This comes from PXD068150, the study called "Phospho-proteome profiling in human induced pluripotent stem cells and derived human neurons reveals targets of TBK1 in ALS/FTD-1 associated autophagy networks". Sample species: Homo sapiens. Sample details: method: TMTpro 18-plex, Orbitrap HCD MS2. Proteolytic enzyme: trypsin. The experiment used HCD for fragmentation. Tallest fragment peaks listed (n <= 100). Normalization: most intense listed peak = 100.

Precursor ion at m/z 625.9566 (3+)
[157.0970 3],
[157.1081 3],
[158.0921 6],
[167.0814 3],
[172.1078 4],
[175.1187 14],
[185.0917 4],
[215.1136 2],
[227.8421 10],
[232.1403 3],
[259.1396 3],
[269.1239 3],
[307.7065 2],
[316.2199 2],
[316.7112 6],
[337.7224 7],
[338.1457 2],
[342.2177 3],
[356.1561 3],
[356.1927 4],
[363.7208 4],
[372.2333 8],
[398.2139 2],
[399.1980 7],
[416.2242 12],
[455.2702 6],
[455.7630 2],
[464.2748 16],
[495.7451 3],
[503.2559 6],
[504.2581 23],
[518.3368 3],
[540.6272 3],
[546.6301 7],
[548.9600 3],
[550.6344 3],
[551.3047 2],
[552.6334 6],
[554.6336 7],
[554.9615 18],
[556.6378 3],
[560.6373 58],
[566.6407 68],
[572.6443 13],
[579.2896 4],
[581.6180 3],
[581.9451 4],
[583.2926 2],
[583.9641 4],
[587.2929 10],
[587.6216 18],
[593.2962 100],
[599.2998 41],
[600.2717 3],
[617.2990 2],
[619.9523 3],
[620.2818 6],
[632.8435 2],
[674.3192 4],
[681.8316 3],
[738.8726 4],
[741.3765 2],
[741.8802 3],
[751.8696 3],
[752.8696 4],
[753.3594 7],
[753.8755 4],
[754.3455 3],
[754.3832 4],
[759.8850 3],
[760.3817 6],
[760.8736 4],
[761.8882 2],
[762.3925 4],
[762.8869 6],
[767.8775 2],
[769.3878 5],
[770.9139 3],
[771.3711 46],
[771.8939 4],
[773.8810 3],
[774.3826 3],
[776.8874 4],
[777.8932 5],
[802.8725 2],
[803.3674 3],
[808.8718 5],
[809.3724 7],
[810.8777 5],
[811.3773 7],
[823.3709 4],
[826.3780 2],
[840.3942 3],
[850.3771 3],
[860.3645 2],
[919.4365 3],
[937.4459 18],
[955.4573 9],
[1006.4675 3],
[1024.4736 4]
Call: (tmtpro)-GRRS(ph)PS(ph)PGNSPSGR
Assignment confidence: 0.99
PTMs: a TMTpro tag on the N-terminus, phosphorylation on S4 and phosphorylation on S6 | Precursor mass error: +0.3 ppm | Matched intensity: 39% | Cleavages seen: 9 of 13 | From protein: Mitogen-activated protein kinase kinase kinase 1 (MAP3K1, Q13233) | Measured neutral mass: 1874.848 Da
Marked peaks:
mz,ion
157.10,int SP-28
157.11,y1-18
158.09,y1-17
167.08,int SP-18
175.12,y1
185.09,int SP
215.11,y2-17
232.14,y2
269.12,int PGN
337.72,b3(2+)
356.16,int PGNS
372.23,b4-98(2+)
398.21,y4-18
399.20,y4-17
416.22,y4
503.26,y5
504.26,b6-98(2+)
518.34,b2
593.30,prec-98(3+)
600.27,y6-17
617.30,y6
619.95,prec-18(3+)
620.28,prec-17(3+)
674.32,y7
681.83,b10-98(2+)
753.36,y8-18
754.35,y8-17
771.37,y8
773.88,b12-98(2+)
774.38,b12-98(2+) 13C
840.39,y9-98
937.45,y10-98